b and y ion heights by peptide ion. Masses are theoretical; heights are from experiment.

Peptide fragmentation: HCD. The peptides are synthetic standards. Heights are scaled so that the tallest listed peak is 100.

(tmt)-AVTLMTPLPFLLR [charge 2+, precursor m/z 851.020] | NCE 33
175.119 | 54% = y1; 301.207 | 100% = b1; 400.276 | 69% = b2; 401.287 | 8% = y3; 501.323 | 69% = b3; 614.407 | 54% = b4;
645.408 | 15% = y5; 745.448 | 46% = b5; 846.496 | 69% = b6; 855.545 | 69% = y7; 956.593 | 31% = y8; 1056.632 | 38% = b8;
1087.633 | 46% = y9; 1200.717 | 31% = y10; 1301.765 | 62% = y11; 1400.833 | 31% = y12

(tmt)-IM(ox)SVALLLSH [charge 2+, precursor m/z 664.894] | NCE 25
156.077 | 94% = y1; 243.109 | 100% = y2; 343.254 | 5% = b1; 356.193 | 35% = y3; 469.277 | 11% = y4; 582.361 | 3% = y5;
676.390 | 9% = b4; 747.427 | 14% = b5; 860.511 | 31% = b6; 973.595 | 45% = b7; 1086.679 | 55% = b8; 1173.711 | 48% = b9

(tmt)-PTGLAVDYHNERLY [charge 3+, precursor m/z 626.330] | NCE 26
182.081 | 10% = y1; 416.209 | 60% = y6²⁺; 451.266 | 10% = y3; 485.292 | 15% = b3; 497.741 | 100% = y7²⁺; 555.254 | 15% = y8²⁺;
580.309 | 15% = y4; 592.319 | 15% = b9²⁺; 598.376 | 35% = b4; 604.788 | 10% = y9²⁺; 649.341 | 10% = b10²⁺; 669.413 | 70% = b5;
694.352 | 65% = y5; 713.862 | 5% = b11²⁺; 768.482 | 15% = b6; 831.411 | 35% = y6; 883.509 | 80% = b7; 994.474 | 10% = y7;
1046.572 | 20% = b8; 1109.501 | 15% = y8

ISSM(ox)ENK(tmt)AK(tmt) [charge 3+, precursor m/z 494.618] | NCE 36
201.123 | 14% = b2; 376.276 | 27% = y1; 402.789 | 33% = y3²⁺; 447.313 | 50% = y2; 459.810 | 78% = y4²⁺; 524.332 | 100% = y5²⁺;
597.849 | 19% = y6²⁺; 641.365 | 37% = y7²⁺; 684.881 | 59% = y8²⁺

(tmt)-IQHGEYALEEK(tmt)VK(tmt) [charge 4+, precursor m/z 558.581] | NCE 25
304.690 | 34% = b3²⁺; 333.200 | 43% = b4²⁺; 343.254 | 4% = b1; 376.276 | 21% = y1; 397.722 | 97% = b5²⁺; 416.805 | 13% = y3²⁺;
471.313 | 23% = b2; 475.344 | 9% = y2; 479.253 | 64% = b6²⁺; 479.962 | 5% = y8³⁺; 481.326 | 29% = y4²⁺; 514.772 | 86% = b7²⁺;
545.847 | 64% = y5²⁺; 571.314 | 22% = b8²⁺; 586.326 | 12% = b11³⁺; 587.670 | 7% = y11³⁺; 602.389 | 89% = y6²⁺; 608.372 | 15% = b3;
619.349 | 7% = b12³⁺; 635.835 | 15% = b9²⁺; 637.908 | 86% = y7²⁺; 700.356 | 4% = b10²⁺; 719.440 | 100% = y8²⁺; 783.961 | 30% = y9²⁺;
794.436 | 4% = b5; 812.472 | 57% = y10²⁺

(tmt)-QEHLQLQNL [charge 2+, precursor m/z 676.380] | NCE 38
132.102 | 3% = y1; 246.145 | 5% = y2; 358.229 | 8% = b1; 369.211 | 30% = b4²⁺; 374.203 | 2% = y3; 433.240 | 100% = b5²⁺;
487.271 | 26% = b2; 489.782 | 21% = b6²⁺; 553.811 | 6% = b7²⁺; 610.833 | 2% = b8²⁺; 624.330 | 61% = b3; 737.414 | 33% = b4;
865.473 | 20% = b5; 978.557 | 5% = b6

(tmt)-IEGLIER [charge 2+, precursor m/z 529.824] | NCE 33
175.119 | 33% = y1; 343.254 | 7% = b1; 472.297 | 9% = b2; 529.318 | 30% = b3; 530.330 | 100% = y4; 587.351 | 11% = y5;
642.402 | 29% = b4; 716.394 | 12% = y6; 755.486 | 20% = b5; 884.529 | 22% = b6

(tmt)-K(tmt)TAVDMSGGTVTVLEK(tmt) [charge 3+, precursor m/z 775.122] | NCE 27
294.218 | 2% = b1²⁺; 309.705 | 2% = y3²⁺; 344.742 | 2% = b2²⁺; 359.239 | 1% = y4²⁺; 376.276 | 36% = y1; 380.260 | 8% = b3²⁺;
409.763 | 2% = y5²⁺; 429.794 | 14% = b4²⁺; 459.297 | 2% = y6²⁺; 487.308 | 100% = b5²⁺; 505.318 | 58% = y2; 552.828 | 24% = b6²⁺;
587.428 | 2% = b1; 596.344 | 30% = b7²⁺; 610.358 | 1% = y10²⁺; 618.402 | 88% = y3; 624.855 | 18% = b8²⁺; 653.365 | 29% = b9²⁺;
703.889 | 89% = b10²⁺; 717.471 | 45% = y4; 753.424 | 96% = b11²⁺; 782.926 | 1% = y13²⁺; 803.947 | 70% = b12²⁺; 818.518 | 84% = y5;
853.482 | 31% = b13²⁺; 858.581 | 3% = b4; 910.024 | 20% = b14²⁺; 917.587 | 19% = y6; 973.608 | 5% = b5; 974.545 | 13% = b15²⁺;
1018.635 | 5% = y7; 1075.656 | 6% = y8; 1104.649 | 4% = b6; 1132.677 | 9% = y9; 1191.681 | 3% = b7; 1219.710 | 7% = y10;
1248.702 | 3% = b8; 1305.724 | 3% = b9; 1350.750 | 12% = y11; 1406.771 | 3% = b10; 1465.777 | 3% = y12; 1505.840 | 3% = b11

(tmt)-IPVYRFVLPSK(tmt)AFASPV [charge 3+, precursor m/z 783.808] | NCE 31
215.139 | 56% = y2; 302.171 | 13% = y3; 343.254 | 100% = b1; 429.774 | 10% = b5²⁺; 503.308 | 3% = b6²⁺; 539.375 | 3% = b3;
552.842 | 5% = b7²⁺; 566.832 | 3% = y9²⁺; 609.384 | 11% = b8²⁺; 701.426 | 2% = b10²⁺; 702.439 | 4% = b4; 880.055 | 2% = b11²⁺;
915.574 | 4% = b12²⁺; 955.559 | 2% = y15²⁺; 989.108 | 7% = b13²⁺; 1004.085 | 89% = y16²⁺; 1024.627 | 9% = b14²⁺; 1068.143 | 20% = b15²⁺;
1132.656 | 9% = y9; 1217.761 | 2% = b8; 1245.740 | 1% = y10; 1344.809 | 1% = y11; 1491.877 | 1% = y12

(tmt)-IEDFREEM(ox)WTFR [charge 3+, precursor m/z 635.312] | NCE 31
175.119 | 8% = y1; 305.161 | 2% = y4²⁺; 322.187 | 2% = y2; 343.254 | 2% = b1; 423.235 | 2% = y3; 445.750 | 3% = b5²⁺;
472.297 | 4% = b2; 510.272 | 1% = b6²⁺; 574.793 | 4% = b7²⁺; 587.324 | 100% = b3; 609.314 | 3% = y4; 648.311 | 2% = b8²⁺;
659.306 | 87% = y9²⁺; 716.819 | 1% = y10²⁺; 734.392 | 2% = b4; 741.350 | 1% = b9²⁺; 756.350 | 2% = y5; 781.341 | 1% = y11²⁺;
791.874 | 3% = b10²⁺; 865.408 | 3% = b11²⁺; 885.392 | 1% = y6; 1014.435 | 2% = y7